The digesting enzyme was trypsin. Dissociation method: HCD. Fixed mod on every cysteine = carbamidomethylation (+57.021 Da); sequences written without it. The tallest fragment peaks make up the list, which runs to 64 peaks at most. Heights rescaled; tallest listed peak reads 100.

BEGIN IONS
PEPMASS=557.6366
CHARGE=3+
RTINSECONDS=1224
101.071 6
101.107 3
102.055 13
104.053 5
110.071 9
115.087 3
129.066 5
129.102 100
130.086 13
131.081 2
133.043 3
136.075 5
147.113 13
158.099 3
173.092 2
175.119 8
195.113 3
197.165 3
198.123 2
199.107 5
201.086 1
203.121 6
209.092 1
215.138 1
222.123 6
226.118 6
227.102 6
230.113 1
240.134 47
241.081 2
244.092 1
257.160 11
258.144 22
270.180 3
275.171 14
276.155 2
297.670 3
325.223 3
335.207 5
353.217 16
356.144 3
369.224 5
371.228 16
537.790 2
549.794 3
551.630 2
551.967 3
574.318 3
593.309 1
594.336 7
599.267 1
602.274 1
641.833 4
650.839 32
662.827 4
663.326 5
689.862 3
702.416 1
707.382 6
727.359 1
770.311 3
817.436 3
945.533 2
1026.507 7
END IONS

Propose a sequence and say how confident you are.
EKIPEEKDKALDQK [high, 99%]

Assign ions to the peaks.
immonium Q at 101.071 | immonium K at 101.107 | a1 at 102.055 | y1-H2O at 129.102 | y1-NH3 at 130.086 | y1 at 147.113 | internal PE-CO at 199.107 | internal PE-H2O at 209.092 | internal PE at 227.102 | b2-H2O at 240.134 | internal DQ at 244.092 | y2-H2O at 257.160 | b2 at 258.144 | y2 at 275.171 | b3-H2O at 353.217 | internal PEE at 356.144 | b3 at 371.228 | y9^2 at 537.790 | parent-H2O^3 at 551.630 | parent-H2O^3+i at 551.967 | y5 at 574.318 | y10-H2O^2 at 593.309 | internal PEEKD at 599.267 | y11-H2O^2 at 641.833 | y11^2 at 650.839 | b12-H2O^2 at 689.862 | y6 at 702.416 | y12^2 at 707.382 | internal PEEKDK at 727.359 | y7 at 817.436 | y8 at 945.533

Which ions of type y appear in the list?
y1, y2, y5, y6, y7, y8, y9, y11 and y12.